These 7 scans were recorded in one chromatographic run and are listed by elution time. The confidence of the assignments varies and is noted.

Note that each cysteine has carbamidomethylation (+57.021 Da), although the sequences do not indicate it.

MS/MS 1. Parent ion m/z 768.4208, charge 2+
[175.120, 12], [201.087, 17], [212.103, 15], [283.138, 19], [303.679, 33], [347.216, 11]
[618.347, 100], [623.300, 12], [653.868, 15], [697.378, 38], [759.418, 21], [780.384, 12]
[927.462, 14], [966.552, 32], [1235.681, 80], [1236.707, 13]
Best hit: not identified

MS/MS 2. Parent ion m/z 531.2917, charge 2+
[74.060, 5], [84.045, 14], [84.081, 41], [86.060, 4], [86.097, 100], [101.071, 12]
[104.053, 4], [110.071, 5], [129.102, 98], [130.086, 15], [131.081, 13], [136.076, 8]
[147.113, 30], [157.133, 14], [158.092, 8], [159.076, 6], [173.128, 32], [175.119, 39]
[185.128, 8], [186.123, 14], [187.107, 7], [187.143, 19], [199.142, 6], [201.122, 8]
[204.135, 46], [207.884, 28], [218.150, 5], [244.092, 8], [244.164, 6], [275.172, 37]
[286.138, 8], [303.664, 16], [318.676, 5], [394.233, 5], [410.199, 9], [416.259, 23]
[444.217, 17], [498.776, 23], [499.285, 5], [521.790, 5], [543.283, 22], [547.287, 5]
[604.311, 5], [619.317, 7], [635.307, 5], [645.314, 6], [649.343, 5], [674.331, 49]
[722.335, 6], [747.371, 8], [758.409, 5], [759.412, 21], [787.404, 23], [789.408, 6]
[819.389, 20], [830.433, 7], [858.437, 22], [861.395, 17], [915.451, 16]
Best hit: RATDVMIAGK (confidence 0.90)
PTMs: none
Intensity explained: 55%
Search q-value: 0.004
Peak annotations: y1 at 147.113, y2 at 204.135, y3 at 275.172, b4 at 444.217, b5 at 543.283, b6 at 674.331, b7 at 787.404, b8 at 858.437, y1-H2O at 129.102, y1-NH3 at 130.086, y2-H2O at 186.123, y2-NH3 at 187.107, a7 at 759.412, Imm-T at 74.060, Imm-K-NH3 at 84.081, Imm-L/I at 86.097, Imm-M at 104.053

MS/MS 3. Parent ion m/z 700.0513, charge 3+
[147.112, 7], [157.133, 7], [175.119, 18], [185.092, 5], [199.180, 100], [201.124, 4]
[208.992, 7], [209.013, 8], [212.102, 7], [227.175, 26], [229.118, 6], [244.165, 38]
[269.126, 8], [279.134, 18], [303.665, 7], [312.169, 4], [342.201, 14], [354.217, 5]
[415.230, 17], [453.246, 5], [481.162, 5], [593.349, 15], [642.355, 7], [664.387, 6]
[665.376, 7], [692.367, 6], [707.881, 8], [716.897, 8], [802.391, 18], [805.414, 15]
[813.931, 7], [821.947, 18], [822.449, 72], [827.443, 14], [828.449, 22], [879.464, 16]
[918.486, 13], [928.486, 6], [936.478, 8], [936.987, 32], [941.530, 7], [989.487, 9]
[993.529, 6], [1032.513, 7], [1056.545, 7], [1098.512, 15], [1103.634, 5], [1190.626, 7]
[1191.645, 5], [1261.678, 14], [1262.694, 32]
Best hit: IIENPNGVASGKIYNIGNPK (confidence 0.90)
PTMs: none
Intensity explained: 35%
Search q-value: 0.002
Peak annotations: y1 at 147.112, y2 at 244.165, y4 at 415.230, y6 at 642.355, y7 at 805.414, y8 at 918.486, y10 at 1103.634, y12 at 1261.678, y18 2+ at 936.478, b2 at 227.175, a2 at 199.180, PNG internal at 269.126

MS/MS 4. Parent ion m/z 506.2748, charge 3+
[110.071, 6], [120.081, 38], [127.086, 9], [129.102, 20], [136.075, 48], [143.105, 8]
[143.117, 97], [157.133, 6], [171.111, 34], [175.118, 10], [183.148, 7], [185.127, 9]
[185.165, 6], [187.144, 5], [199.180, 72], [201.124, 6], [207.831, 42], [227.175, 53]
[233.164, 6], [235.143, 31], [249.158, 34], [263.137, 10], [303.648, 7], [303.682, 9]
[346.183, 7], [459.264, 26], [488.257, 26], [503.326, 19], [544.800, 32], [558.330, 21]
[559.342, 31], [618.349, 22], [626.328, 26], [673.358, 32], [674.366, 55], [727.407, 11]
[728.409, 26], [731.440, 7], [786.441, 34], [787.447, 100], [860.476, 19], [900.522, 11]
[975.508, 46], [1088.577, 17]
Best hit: no confident match

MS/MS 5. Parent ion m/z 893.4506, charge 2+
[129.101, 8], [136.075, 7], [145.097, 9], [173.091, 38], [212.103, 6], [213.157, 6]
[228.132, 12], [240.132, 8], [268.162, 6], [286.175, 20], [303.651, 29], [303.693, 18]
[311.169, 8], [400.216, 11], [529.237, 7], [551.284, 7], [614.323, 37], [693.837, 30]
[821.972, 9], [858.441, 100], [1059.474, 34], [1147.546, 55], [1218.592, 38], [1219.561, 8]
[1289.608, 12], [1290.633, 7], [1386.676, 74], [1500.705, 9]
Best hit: unassigned

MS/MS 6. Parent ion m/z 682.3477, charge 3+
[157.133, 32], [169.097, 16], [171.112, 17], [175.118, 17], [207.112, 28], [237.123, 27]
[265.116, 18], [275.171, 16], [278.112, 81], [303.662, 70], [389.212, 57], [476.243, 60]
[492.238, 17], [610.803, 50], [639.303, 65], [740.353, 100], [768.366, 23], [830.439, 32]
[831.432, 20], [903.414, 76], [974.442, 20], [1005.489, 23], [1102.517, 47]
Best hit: none found

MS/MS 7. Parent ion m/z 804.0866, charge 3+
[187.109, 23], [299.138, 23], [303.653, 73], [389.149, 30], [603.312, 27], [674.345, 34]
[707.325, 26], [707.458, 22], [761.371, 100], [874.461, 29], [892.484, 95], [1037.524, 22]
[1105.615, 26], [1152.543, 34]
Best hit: no reliable match

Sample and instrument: The sample was obtained from Burkholderia sp. H5.7(2011). Sample conditions: strain: SRS-46; genome: SAMN08567954; material: cells; treatment: uranyl nitrate; dose: 1000 µM uranium; time: 1 day; medium: 4 M medium with 0.04% yeast extract. Protease used: trypsin. Acquisition was done on Q Exactive.